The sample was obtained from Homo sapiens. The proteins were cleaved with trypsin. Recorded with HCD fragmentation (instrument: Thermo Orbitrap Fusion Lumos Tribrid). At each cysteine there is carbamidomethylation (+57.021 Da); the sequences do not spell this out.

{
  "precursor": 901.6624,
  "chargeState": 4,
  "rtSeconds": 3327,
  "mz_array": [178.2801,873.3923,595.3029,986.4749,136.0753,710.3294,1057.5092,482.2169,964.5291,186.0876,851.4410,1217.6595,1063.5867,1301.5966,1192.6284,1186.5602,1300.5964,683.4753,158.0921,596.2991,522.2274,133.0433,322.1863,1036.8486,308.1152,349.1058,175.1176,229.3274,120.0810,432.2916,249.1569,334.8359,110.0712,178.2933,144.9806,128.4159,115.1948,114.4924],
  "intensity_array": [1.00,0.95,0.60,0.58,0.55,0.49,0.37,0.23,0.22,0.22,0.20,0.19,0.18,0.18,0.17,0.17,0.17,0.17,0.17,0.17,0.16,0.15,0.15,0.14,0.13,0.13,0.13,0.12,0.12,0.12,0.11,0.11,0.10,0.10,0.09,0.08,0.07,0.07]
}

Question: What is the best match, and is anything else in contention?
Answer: NATLSVHQLVENTDETYCIDNEALYDICFR, probability 99%

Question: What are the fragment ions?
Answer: 873.3923 (y6) | 595.3029 (y4) | 986.4749 (y7) | 136.0753 (Y immonium) | 710.3294 (y5) | 1057.5092 (y8) | 482.2169 (y3) | 964.5291 (b9) | 186.0876 (b2) | 851.4410 (b8) | 1063.5867 (b10) | 1301.5966 (y10 iso1) | 1192.6284 (b11) | 1186.5602 (y9) | 1300.5964 (y10) | 158.0921 (a2) | 133.0433 (C(cam) immonium) | 322.1863 (y2) | 175.1176 (y1) | 120.0810 (F immonium) | 110.0712 (H immonium)